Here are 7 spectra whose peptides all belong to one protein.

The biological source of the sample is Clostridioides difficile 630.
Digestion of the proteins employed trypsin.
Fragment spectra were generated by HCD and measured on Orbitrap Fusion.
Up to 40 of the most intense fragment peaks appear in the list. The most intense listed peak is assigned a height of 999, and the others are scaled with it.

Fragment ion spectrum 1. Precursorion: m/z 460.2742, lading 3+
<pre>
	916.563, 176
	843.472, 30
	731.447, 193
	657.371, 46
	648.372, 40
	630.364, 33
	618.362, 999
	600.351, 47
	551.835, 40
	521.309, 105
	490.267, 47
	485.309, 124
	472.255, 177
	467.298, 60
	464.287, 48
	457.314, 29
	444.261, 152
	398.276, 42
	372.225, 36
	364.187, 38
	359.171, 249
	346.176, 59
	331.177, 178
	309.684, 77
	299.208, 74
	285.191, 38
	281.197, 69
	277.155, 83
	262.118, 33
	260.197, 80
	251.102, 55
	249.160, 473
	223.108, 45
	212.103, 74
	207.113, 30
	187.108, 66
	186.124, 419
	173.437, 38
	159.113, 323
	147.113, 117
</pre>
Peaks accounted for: y1 +K = 147.113 | y2 +L = 260.197 | y4 +GF = 464.287 | y5 +G = 521.309 | y6 +P = 618.362 | y6++ = 309.684 | y7 +I = 731.447 | y9 +GK = 916.563 | y11++ +SV = 551.835 | b2 +LY = 277.155 | b3 +S = 364.187 | b6 +VGK = 648.372 | b3-H2O = 346.176 | b6-H2O = 630.364 | b7-H2O++ = 372.225 | a2 = 249.160 | int(SV-CO) = 159.113 | int(GK) = 186.124 | int(SV) = 187.108 | int(PGG) = 212.103 | int(YS-CO) = 223.108 | int(YS) = 251.102 | int(GGF) = 262.118 | int(VGK) = 285.191 | int(GKI) = 299.208 | int(PGGF) = 359.171 | int(VGKI) = 398.276 | int(PGGFL) = 472.255
First choice: LYSVGKIPGGFLK (0.99)

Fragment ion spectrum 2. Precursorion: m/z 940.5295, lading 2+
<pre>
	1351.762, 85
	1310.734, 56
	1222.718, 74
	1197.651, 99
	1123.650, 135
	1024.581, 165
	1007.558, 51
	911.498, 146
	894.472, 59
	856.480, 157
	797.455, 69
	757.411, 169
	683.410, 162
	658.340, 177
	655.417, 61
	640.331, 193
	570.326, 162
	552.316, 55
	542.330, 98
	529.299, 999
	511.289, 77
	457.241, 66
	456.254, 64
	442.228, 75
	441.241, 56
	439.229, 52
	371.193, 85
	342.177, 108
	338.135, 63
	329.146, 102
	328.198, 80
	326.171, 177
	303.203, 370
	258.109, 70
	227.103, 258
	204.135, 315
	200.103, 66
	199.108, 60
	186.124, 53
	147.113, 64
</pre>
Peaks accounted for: y1 +K = 147.113 | y2 +G = 204.135 | y3 +V = 303.203 | y5 +PE = 529.299 | y6 +E = 658.340 | y7 +V = 757.411 | y8 +V = 856.480 | y11 +NNI = 1197.651 | y12 +I = 1310.734 | b3 +KAQ = 328.198 | b4 +E = 457.241 | b5 +L = 570.326 | b6 +I = 683.410 | b7 +N = 797.455 | b8 +N = 911.498 | b8++ = 456.254 | b9 +I = 1024.581 | b10 +V = 1123.650 | b11 +V = 1222.718 | b12 +E = 1351.762 | y2-H2O = 186.124 | y5-H2O = 511.289 | y6-H2O = 640.331 | b4-H2O = 439.229 | b5-H2O = 552.316 | b8-NH3 = 894.472 | b9-NH3 = 1007.558 | a5 = 542.330 | a6 = 655.417 | int(EP-CO) = 199.108 | int(AQ) = 200.103 | int(EP) = 227.103 | int(QE) = 258.109 | int(VEP) = 326.171 | int(AQE) = 329.146 | int(INN) = 342.177 | int(QEL) = 371.193 | int(AQEL) = 442.228
First choice: KAQELINNIVVEPEVGK (0.99)

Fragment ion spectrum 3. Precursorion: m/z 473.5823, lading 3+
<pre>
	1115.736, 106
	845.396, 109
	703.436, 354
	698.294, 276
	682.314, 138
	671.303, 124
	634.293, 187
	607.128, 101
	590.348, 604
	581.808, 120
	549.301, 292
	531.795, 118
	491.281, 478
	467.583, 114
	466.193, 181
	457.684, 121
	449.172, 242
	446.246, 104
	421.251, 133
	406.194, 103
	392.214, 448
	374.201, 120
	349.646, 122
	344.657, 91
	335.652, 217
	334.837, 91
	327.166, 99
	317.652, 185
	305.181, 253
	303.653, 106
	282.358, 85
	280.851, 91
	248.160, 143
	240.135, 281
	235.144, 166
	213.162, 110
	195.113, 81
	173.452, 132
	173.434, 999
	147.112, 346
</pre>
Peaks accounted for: y1 +K = 147.112 | y2 +T = 248.160 | y3 +G = 305.181 | y4 +S = 392.214 | y5 +V = 491.281 | y6 +V = 590.348 | y7 +L = 703.436 | y4-H2O = 374.201 | b2-H2O = 240.135 | b3-H2O = 327.166 | b6-H2O = 698.294 | b6-H2O++ = 349.646 | b7-H2O++ = 406.194 | parent-H2O+++ = 467.583
First choice: EKSSM(+15.99)HLVVSGTK (0.99)

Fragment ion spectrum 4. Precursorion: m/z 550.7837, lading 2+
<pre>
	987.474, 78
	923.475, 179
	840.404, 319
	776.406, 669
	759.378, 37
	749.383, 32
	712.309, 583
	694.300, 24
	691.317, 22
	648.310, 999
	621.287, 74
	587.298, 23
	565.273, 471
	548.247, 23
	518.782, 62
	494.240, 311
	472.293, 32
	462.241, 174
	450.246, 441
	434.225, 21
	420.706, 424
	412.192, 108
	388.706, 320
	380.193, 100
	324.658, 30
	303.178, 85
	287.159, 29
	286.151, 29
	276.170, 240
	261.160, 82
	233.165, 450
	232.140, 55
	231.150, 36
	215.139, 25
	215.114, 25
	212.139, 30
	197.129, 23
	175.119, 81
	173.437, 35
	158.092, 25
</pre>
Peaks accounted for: y1 +R = 175.119 | y2 +G = 232.140 | y3 +A = 303.178 | y4 +F = 450.246 | y5 +D = 565.273 | y6 +M(+15.99) = 712.309 | y7 +K = 840.404 | y7++ = 420.706 | y8 +F = 987.474 | y8++ = 494.240 | b2 +IF = 261.160 | y1-NH3 = 158.092 | y2-NH3 = 215.114 | y3-NH3 = 286.151 | y5-NH3 = 548.247 | y6-CH4SO = 648.310 | y6-H2O = 694.300 | y7-CH4SO = 776.406 | y7-CH4SO++ = 388.706 | y7-NH3++ = 412.192 | y8-CH4SO = 923.475 | y8-CH4SO++ = 462.241 | b4-CH4SO = 472.293 | a2 = 233.165 | parent-CH4SO++ = 518.782 | int(FK) = 276.170
First choice: IFKM(+15.99)DFAGR (0.99)

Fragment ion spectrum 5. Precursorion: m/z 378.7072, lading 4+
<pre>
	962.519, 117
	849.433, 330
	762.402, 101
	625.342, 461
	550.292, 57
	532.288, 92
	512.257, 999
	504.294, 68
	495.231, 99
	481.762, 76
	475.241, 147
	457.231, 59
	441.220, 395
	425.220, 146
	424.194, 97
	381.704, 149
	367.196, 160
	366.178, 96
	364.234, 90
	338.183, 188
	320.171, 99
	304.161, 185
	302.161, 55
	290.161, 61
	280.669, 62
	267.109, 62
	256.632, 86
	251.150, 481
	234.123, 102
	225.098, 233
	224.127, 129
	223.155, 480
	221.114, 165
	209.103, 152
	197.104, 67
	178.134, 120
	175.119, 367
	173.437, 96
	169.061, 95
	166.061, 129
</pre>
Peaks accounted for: y1 +R = 175.119 | y2 +E = 304.161 | y3 +H = 441.220 | y3++ = 221.114 | y4 +A = 512.257 | y4++ = 256.632 | y5 +I = 625.342 | y6 +H = 762.402 | y6++ = 381.704 | y7 +S = 849.433 | y7++ = 425.220 | y8 +I = 962.519 | y8++ = 481.762 | y9+++ +H = 367.196 | y3-NH3 = 424.194 | y4-NH3 = 495.231 | b2-H2O = 169.061 | b5-H2O = 532.288 | int(SH-CO) = 197.104 | int(AH) = 209.103 | int(LH-CO) = 223.155 | int(SH) = 225.098 | int(LH) = 251.150 | int(HE) = 267.109 | int(HIS-H2O) = 320.171 | int(HIS) = 338.183 | int(LLH) = 364.234 | int(HISH) = 475.241
First choice: EGLLHISHIAHER (0.99)

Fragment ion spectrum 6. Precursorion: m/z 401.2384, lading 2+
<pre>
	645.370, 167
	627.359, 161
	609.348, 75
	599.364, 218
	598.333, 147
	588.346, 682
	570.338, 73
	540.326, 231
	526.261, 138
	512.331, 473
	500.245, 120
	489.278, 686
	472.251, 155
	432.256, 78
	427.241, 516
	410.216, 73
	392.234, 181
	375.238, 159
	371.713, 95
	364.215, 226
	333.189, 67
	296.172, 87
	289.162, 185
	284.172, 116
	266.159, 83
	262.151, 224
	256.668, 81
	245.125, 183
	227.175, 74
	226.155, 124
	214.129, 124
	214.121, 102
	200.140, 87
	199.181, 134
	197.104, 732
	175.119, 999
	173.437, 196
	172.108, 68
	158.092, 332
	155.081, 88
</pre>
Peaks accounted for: y1 +R = 175.119 | y2 +S = 262.151 | y3 +L = 375.238 | y4 +N = 489.278 | y5 +V = 588.346 | b2 +GR = 214.129 | b4 +VN = 427.241 | b4++ = 214.121 | b5 +L = 540.326 | b6 +S = 627.359 | y1-NH3 = 158.092 | y2-NH3 = 245.125 | y4-NH3 = 472.251 | y5-H2O = 570.338 | y6-NH3++ = 364.215 | b2-NH3 = 197.104 | b3-NH3 = 296.172 | b4-NH3 = 410.216 | b6-H2O = 609.348 | a5 = 512.331 | a6 = 599.364 | parent-H2O++ = 392.234
First choice: GRVNLSR (0.99)

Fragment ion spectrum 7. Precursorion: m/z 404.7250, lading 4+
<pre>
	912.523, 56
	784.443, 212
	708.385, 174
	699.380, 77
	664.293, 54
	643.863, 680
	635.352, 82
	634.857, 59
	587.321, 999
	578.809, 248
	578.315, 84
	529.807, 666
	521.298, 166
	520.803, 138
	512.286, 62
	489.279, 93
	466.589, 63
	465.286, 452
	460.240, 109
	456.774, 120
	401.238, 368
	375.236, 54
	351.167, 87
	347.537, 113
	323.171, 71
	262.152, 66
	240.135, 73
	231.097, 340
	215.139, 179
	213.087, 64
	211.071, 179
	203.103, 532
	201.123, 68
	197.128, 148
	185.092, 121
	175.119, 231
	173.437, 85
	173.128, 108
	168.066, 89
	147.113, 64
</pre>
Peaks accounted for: y1 +R = 175.119 | y2 +S = 262.152 | y3 +L = 375.236 | y4 +N = 489.279 | y7++ +GRV = 401.238 | y8++ +K = 465.286 | y9++ +E = 529.807 | y10++ +D = 587.321 | y11++ +I = 643.863 | y12++ +E = 708.385 | b2 +VT = 201.123 | y7-NH3 = 784.443 | y8-NH3++ = 456.774 | y9-H2O++ = 520.803 | y9-NH3++ = 521.298 | y10-H2O++ = 578.315 | y10-NH3++ = 578.809 | y11-H2O++ = 634.857 | y11-NH3++ = 635.352 | y12-H2O++ = 699.380 | a2 = 173.128 | int(TE-CO) = 203.103 | int(TE-H2O) = 213.087 | int(TE) = 231.097
First choice: VTEIDEKGRVNLSR (0.99)

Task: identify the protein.
Polyribonucleotide nucleotidyltransferase (pnp, Q18BI4).

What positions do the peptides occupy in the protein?
IFKMDFAGR (6-14), LYSVGKIPGGFLK (67-79), EKSSMHLVVSGTK (171-183), KAQELINNIVVEPEVGK (609-625), EGLLHISHIAHER (648-660), VTEIDEKGRVNLSR (678-691), GRVNLSR (685-691).

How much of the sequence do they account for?
Coverage: 79 of 703 residues, 11%.